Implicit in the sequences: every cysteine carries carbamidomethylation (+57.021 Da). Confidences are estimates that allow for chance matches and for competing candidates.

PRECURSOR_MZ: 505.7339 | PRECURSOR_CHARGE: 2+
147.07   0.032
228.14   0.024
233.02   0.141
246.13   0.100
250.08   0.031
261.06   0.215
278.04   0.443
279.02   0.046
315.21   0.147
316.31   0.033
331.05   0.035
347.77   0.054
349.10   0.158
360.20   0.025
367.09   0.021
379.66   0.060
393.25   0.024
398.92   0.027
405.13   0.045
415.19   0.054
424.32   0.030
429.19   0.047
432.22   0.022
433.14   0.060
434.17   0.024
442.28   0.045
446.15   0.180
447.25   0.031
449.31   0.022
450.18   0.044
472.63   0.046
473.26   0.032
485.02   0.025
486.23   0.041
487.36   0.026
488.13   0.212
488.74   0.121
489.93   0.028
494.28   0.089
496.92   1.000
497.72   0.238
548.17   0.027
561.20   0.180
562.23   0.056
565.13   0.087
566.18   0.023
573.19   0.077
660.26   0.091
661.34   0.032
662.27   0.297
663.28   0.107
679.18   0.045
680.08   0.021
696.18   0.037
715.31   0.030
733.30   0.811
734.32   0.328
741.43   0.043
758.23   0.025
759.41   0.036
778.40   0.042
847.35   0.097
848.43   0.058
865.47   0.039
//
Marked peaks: 147.07 y1 | 315.21 y3 | 446.15 y4 | 561.20 y5 | 662.27 y6 | 733.30 y7 | 367.09 y7++ | 847.35 y8 | 278.04 b2 | 349.10 b3 | 450.18 b4 | 565.13 b5 | 696.18 b6 | 429.19 y4-NH3 | 715.31 y7-H2O | 261.06 b2-NH3 | 331.05 b3-H2O | 432.22 b4-H2O | 433.14 b4-NH3 | 548.17 b5-NH3 | 679.18 b6-NH3 | 250.08 a2 | 496.92 prec-H2O++ | 434.17 b4-NH3 isotope | 447.25 y4 isotope | 562.23 y5 isotope | 566.18 b5 isotope | 663.28 y6 isotope | 680.08 b6-NH3 isotope | 734.32 y7 isotope | 848.43 y8 isotope
Putative peptide: YNATDMPAK, 99%
Modified residues: none
Theoretical neutral mass: 1009.4539 Da
Explained intensity: 70%
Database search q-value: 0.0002
Measured neutral mass: 1009.453 Da

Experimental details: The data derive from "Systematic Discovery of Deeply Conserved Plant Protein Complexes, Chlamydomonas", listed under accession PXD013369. The sample originates from Chlamydomonas reinhardtii. Recorded for this sample: run type: fraction series; strain: UTEX 2337 (cell wall-less); material: whole cells; extract: nuclear extract (CelLytic PN kit); method: size exclusion fractionation (BioSep-SEC-s4000), Orbitrap Fusion; fraction: 14. Digest: trypsin. Fragments were measured at unit resolution, so match them within 0.5 m/z.